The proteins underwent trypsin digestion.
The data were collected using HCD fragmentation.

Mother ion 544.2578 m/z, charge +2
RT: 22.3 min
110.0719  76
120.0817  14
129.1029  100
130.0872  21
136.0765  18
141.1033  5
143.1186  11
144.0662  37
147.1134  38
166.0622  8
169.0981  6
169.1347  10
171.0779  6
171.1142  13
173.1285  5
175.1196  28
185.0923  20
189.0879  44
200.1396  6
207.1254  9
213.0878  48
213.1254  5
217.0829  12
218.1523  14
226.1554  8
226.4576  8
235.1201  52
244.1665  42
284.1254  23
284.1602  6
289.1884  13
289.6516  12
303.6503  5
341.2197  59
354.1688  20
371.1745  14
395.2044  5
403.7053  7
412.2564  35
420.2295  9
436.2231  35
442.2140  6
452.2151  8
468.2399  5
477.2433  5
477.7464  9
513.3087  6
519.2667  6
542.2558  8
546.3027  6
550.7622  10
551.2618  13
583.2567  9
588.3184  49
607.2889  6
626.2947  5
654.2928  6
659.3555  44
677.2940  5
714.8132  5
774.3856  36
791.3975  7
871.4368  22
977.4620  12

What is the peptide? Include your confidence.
{"DTPDAPAMAAK": 0.99}

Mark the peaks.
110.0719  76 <?>
120.0817  14 <?>
129.1029  100 <y1-18>
130.0872  21 <y1-17>
136.0765  18 <?>
141.1033  5 <?>
143.1186  11 <?>
144.0662  37 <?>
147.1134  38 <y1>
166.0622  8 <?>
169.0981  6 <?>
169.1347  10 <?>
171.0779  6 <?>
171.1142  13 <?>
173.1285  5 <?>
175.1196  28 <?>
185.0923  20 <?>
189.0879  44 <a2>
200.1396  6 <y2-18>
207.1254  9 <?>
213.0878  48 <?>
213.1254  5 <?>
217.0829  12 <b2>
218.1523  14 <y2>
226.1554  8 <?>
226.4576  8 <?>
235.1201  52 <?>
244.1665  42 <?>
284.1254  23 <internal PDA>
284.1602  6 <?>
289.1884  13 <y3>
289.6516  12 <?>
303.6503  5 <?>
341.2197  59 <?>
354.1688  20 <?>
371.1745  14 <internal APAM>
395.2044  5 <?>
403.7053  7 <?>
412.2564  35 <?>
420.2295  9 <y4>
436.2231  35 <y9^2+>
442.2140  6 <internal PAMAA>
452.2151  8 <internal PDAPA>
468.2399  5 <?>
477.2433  5 <?>
477.7464  9 <y10-18^2+>
513.3087  6 <?>
519.2667  6 <?>
542.2558  8 <?>
546.3027  6 <?>
550.7622  10 <?>
551.2618  13 <?>
583.2567  9 <internal PDAPAM>
588.3184  49 <y6>
607.2889  6 <?>
626.2947  5 <?>
654.2928  6 <?>
659.3555  44 <y7>
677.2940  5 <?>
714.8132  5 <?>
774.3856  36 <y8>
791.3975  7 <?>
871.4368  22 <y9>
977.4620  12 <?>

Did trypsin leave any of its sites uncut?
No.

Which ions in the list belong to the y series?
y1, y2, y3, y4, y6, y7, y8 and y9.

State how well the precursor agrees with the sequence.
Calculated m/z 544.2581 implies an error of -0.5 ppm.